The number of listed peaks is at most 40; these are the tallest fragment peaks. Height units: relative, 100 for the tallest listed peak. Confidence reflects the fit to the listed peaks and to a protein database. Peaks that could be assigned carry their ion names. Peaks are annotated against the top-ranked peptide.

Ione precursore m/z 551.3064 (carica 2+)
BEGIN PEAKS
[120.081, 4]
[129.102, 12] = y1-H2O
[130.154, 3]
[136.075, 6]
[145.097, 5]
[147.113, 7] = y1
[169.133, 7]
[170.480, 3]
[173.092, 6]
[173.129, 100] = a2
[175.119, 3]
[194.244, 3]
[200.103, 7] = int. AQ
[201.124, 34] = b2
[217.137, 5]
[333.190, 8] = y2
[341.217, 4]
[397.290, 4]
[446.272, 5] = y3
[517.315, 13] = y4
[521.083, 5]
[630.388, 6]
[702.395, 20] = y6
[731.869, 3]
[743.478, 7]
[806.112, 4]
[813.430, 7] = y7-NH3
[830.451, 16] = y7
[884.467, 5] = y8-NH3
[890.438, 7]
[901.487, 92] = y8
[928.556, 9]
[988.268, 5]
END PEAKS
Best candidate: TVAQANALWK (confident)
Modifications: none
Formula: C50H80N14O14
Theoretical neutral mass: 1100.5978 Da
Cleavages seen: 7 of 9
Taxon: Trichoplusia ni
Residues whose order the peaks leave open: T1-V2, A5-N6

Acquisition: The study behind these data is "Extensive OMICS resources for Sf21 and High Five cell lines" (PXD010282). Species in the dataset: Spodoptera frugiperda and Trichoplusia ni. The sample: strain: High Five; material: cells; extract: tryptic peptides, high pH reversed-phase prefractionated; method: MaxQuant Andromeda peak list, HCD FTMS. The protease here was trypsin. The peak lists were processed by MaxQuant, which moves fragments of known charge to their 1+ m/z.